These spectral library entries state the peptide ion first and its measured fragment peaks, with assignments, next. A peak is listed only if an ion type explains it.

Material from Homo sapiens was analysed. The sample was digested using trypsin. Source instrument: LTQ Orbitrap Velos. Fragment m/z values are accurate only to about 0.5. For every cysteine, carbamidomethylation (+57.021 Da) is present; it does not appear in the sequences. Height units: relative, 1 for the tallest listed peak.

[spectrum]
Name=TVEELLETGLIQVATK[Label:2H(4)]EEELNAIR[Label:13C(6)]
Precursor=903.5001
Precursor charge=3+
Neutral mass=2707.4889
MZ	norm. int.	Annotation
554.33	0.14	b5-H2O
572.29	0.14	b5
592.36	0.13	y5
642.51	0.12	y11++
667.36	0.16	b6-H2O
685.37	0.13	b6
691.75	0.12	y12++
721.42	0.17	y6
812.44	0.19	y14++
814.38	0.18	b7
948.12	1.00	y17++
1003.77	0.31	y18-H2O++
1012.41	0.91	y18++
1068.95	0.85	y19++
1208.33	0.71	b22++
1254.51	0.82	y22++
1264.50	0.30	b23++
Confidence: confident

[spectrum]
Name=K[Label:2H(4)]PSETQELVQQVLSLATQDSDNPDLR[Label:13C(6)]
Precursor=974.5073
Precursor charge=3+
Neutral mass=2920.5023
MZ	norm. int.	Annotation
294.09	0.05	y2
506.25	0.21	y4
620.27	0.11	y5
686.41	0.04	b12++
735.29	0.08	y6
777.46	0.05	b14-H2O++
786.53	0.06	b14++
805.31	0.08	y7-NH3
822.34	0.12	y7
834.07	0.08	b15-H2O++
842.66	0.10	b15++
878.60	0.16	b16++
937.32	0.29	y8
944.43	0.19	y17-H2O++
953.37	0.32	y17++
1016.43	0.07	b9
1050.27	0.15	b19++ or y19-H2O++
1065.32	0.13	y9
1066.16	0.09	y9 iso1
1142.49	0.09	b21-H2O++
1166.35	0.26	y10
1167.40	0.09	y10 iso1
1199.64	0.19	b22-H2O++
1208.59	1.00	b22++
1219.40	0.10	y11-H2O
1220.35	0.06	y11-H2O iso1
1237.42	0.16	y11
1238.40	0.08	y11 iso1
1305.61	0.08	b24-H2O++
1314.68	0.14	b24++
1371.47	0.15	b25++ or b12
1437.47	0.05	y13
1484.57	0.04	b13
Confidence: confident

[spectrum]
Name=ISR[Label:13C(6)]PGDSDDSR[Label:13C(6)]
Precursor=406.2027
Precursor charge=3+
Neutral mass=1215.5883
MZ	norm. int.	Annotation
181.11	0.01	y1
201.08	0.02	b2
268.10	0.13	y2
293.17	0.04	y5++
316.50	0.04	b6++
475.28	0.19	b9++
498.21	0.06	y4
508.77	0.19	y9++
543.36	0.13	y10-H2O++
552.24	1.00	y10++
585.12	0.04	y5
632.41	0.03	b6
Confidence: confident

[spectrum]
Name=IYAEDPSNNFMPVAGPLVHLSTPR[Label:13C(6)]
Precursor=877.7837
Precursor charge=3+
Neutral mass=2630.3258
MZ	norm. int.	Annotation
277.16	0.03	b2
466.20	0.02	y4
477.20	0.03	b4
513.36	0.03	y9++
541.90	0.05	y10++
577.43	0.06	y11++
579.26	0.04	y5
592.20	0.11	b5
593.23	0.03	b5 iso1
675.49	0.27	y13++
680.72	0.09	y19+++
716.36	0.05	y6
741.01	0.11	y14++
814.57	0.08	y15++
972.10	0.09	y18++
1020.60	1.00	y19++
1025.54	0.04	y9
1026.59	0.03	y9 iso1
1078.13	0.30	y20++
1142.59	0.18	y21++
1153.57	0.04	y11
1178.16	0.38	y22++
1259.63	0.02	y23++
1282.36	0.04	b11
1349.76	0.05	y13
1350.61	0.03	y13 iso1
Confidence: confident

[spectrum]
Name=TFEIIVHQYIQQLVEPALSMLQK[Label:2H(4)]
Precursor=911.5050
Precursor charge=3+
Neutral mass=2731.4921
MZ	norm. int.	Annotation
446.22	0.04	y8++
523.36	0.07	y4
610.30	0.09	y5
611.26	0.03	y5 iso1
750.97	0.83	b12++
798.53	0.16	b13-H2O++
807.47	1.00	b13++
857.04	0.87	b14++
891.44	0.79	y8
892.46	0.26	y8 iso1
921.67	0.23	b15++
1005.42	0.07	b17++
1020.47	0.75	y9
1021.48	0.26	y9 iso1
1062.17	0.22	b18++
1105.70	0.22	b19++
1119.52	0.57	y10
1120.56	0.21	y10 iso1
1131.37	0.09	b9
1227.80	0.10	b21++
1232.56	0.04	y11
1242.49	0.03	y21++
1244.52	0.18	b10
1245.62	0.09	b10 iso1
1291.83	0.18	b22++
1372.63	0.06	b11
1373.55	0.04	b11 iso1
1500.60	0.02	b12
1712.88	0.03	b14
1713.74	0.03	b14 iso1
1841.79	0.04	b15
1842.85	0.03	b15 iso1
Confidence: confident